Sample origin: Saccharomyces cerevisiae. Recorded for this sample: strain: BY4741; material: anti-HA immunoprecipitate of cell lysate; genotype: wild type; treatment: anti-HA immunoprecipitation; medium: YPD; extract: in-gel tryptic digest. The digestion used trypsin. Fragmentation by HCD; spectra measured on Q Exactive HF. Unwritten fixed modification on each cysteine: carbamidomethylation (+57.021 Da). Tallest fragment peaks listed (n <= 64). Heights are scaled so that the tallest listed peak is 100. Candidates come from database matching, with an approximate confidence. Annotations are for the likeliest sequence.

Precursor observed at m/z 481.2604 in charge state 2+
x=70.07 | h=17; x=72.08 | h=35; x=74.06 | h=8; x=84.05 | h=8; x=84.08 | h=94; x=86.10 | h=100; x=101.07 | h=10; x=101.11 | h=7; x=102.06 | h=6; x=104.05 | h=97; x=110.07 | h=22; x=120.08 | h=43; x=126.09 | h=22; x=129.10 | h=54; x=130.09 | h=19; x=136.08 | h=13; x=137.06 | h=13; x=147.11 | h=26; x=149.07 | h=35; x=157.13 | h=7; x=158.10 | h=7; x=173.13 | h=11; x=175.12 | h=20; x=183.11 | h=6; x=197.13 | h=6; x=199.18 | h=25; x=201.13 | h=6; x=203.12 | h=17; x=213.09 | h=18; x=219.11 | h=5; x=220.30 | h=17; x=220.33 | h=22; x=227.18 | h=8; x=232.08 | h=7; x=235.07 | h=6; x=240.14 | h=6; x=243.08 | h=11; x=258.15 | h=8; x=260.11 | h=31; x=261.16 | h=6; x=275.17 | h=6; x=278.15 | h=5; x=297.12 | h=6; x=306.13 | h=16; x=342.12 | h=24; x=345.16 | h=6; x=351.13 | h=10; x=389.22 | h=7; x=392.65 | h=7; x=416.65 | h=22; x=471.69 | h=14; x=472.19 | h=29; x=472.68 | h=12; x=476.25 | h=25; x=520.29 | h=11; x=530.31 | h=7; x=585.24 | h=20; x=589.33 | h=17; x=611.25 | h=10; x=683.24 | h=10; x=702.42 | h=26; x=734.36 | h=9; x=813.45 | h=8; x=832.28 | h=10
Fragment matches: y1 +K (147.11); y2 +Q (275.17); y4 +GG (389.22); y5 +S (476.25); y6 +L (589.33); y7 +L (702.42); b2 +MQ (260.11); y1-18 (129.10); y1-17 (130.09); y2-17 (258.15); y8-17 (813.45); b2-17 (243.08); imm(Q-17) (84.05); imm(K-17) (84.08); imm(L/I) (86.10); imm(Q) (101.07); imm(K) (101.11); imm(M) (104.05)
Possible peptides:
- MQLLSGGQK (0.99)
Modified residues: none; Formula: C40H72N12O13S; Matched intensity: 46%; Bond coverage: 6 of 8; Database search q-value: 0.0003; Protein: Protein GCN20 (GCN20, P43535); Organism: Saccharomyces cerevisiae; Order not fixed by the main ion series: M1-Q2